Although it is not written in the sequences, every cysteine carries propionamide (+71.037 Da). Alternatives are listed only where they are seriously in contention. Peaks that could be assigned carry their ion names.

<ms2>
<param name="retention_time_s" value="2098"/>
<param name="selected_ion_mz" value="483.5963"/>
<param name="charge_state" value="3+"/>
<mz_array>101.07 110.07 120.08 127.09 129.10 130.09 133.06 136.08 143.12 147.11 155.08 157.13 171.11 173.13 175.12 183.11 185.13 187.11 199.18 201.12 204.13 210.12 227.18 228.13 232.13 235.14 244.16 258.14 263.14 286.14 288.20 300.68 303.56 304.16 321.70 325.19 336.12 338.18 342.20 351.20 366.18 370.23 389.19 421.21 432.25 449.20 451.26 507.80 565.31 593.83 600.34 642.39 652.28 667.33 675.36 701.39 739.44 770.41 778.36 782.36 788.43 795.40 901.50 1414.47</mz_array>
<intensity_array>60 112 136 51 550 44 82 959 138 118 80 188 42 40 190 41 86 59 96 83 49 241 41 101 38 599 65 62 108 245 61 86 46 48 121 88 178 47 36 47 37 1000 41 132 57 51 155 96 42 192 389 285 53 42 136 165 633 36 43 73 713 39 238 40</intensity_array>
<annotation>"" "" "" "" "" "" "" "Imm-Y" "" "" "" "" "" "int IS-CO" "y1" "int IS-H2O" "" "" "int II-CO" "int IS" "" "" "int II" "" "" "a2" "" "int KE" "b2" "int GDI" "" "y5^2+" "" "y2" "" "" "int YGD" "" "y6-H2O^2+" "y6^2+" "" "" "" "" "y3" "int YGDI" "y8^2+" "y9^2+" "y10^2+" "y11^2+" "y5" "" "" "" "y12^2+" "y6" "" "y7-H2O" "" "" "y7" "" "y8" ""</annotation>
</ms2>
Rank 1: VYGDIISTPAKER (high)
Calculated mass: 1447.7671 Da | Precursor error: -0.0 ppm | Bond coverage: 11 of 12 | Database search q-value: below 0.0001 | Protein: Succinate-semialdehyde dehydrogenase (ALDH5A1, A0AAA9TXM1) | Species: Bos taurus | Residues whose order the peaks leave open: P9-A10

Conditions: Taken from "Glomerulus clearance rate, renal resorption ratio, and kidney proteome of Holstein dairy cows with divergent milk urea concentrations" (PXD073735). The sample was obtained from Bos taurus. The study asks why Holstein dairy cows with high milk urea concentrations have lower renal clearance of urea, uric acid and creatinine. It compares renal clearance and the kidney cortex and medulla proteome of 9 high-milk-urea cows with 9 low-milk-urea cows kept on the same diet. Recorded for this sample: strain: German Holstein; material: kidney cortex and medulla; medium: total mixed ration, 15% crude protein. The sample was digested using trypsin. Source instrument: Q Exactive HF.